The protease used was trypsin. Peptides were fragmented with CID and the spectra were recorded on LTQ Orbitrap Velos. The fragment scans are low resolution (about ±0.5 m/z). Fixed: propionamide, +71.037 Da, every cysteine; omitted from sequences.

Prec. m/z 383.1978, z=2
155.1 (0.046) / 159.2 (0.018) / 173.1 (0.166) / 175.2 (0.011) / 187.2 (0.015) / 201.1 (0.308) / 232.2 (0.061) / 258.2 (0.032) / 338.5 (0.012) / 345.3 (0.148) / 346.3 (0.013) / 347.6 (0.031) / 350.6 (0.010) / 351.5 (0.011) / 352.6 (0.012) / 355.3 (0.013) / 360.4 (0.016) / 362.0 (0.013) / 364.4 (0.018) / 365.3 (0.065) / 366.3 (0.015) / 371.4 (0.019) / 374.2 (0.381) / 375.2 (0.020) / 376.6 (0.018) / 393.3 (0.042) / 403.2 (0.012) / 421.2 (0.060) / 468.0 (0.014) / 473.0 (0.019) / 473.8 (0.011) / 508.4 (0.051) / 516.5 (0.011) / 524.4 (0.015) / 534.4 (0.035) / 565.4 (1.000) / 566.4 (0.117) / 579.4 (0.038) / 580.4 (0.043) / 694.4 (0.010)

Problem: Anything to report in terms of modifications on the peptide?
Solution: No, there is none to report.

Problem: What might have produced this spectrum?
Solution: {"AEGYIGR": "secure"}

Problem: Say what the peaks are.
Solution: 173.1 a2 | 201.1 b2 | 232.2 y2 | 258.2 b3 | 345.3 y3 | 374.2 parent-H2O^2+ | 393.3 a4 | 421.2 b4 | 508.4 y4 | 534.4 b5 | 565.4 y5 | 566.4 y5 13C

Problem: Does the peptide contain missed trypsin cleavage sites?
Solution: There are none.

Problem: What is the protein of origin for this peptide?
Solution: Sporulation stage II, protein E (CD630_26850, Q183C1), residues 123 to 129.